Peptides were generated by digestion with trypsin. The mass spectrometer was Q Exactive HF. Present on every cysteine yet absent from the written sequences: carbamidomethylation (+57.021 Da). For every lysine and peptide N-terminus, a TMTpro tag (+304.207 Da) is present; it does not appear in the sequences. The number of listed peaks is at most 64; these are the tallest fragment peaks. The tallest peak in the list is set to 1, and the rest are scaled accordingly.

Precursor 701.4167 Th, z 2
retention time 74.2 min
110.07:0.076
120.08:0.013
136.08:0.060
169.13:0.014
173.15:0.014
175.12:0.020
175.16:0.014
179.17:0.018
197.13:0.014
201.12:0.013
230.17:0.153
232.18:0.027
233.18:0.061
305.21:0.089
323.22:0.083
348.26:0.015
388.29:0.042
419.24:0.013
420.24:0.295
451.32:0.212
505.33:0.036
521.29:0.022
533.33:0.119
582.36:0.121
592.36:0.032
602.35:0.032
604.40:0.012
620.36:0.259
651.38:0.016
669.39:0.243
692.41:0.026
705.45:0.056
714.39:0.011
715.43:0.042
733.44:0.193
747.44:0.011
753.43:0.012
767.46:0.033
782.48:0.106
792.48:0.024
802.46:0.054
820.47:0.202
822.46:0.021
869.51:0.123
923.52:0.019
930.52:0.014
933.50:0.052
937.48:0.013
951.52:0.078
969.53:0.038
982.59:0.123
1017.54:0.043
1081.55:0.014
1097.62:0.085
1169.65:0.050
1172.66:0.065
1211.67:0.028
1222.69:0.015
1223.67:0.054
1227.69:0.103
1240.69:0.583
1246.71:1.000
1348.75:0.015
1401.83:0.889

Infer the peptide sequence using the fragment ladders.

The precursor is at m/z 701.4167, its charge is 2+, and its neutral mass is 1400.819 Da.

y ladder as read from the C-terminus, with water plus a proton (19.018) as the base:
y1 451.32: +432.30 = K(+304.21)
y2 582.36: +131.04 = M
y3 669.39: +87.03 = S
y4 782.48: +113.09 = L/I
y5 869.51: +87.03 = S
y6 982.59: +113.08 = L/I
MH+ minus the last y ion: 419.24 = D with the terminal +304.21

b series, N-terminal end first, starting from the mass of a proton (1.007):
b1 420.24: +419.23 = D with the terminal +304.21
b2 533.33: +113.09 = L/I
b3 620.36: +87.03 = S
b4 733.44: +113.08 = L/I
b5 820.47: +87.03 = S
b6 951.52: +131.05 = M
From the final b ion to the whole peptide (MH+ minus water): 432.30 = K(+304.21)

Peptide matched to the spectrum: DLSLSMK, computed mass 1400.819 Da. The ladders do not distinguish L from I.

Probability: 99%
Fragment assignments: 451.32 = y1, 582.36 = y2, 669.39 = y3, 782.48 = y4, 869.51 = y5, 982.59 = y6, 420.24 = b1, 533.33 = b2, 620.36 = b3, 733.44 = b4, 820.47 = b5, 951.52 = b6, 651.38 = y3-H2O, 602.35 = b3-H2O, 715.43 = b4-H2O, 802.46 = b5-H2O, 933.50 = b6-H2O, 505.33 = a2, 592.36 = a3, 705.45 = a4, 792.48 = a5, 923.52 = a6, 692.41 = precursor-H2O++, 1401.83 = precursor, 305.21 = whole tag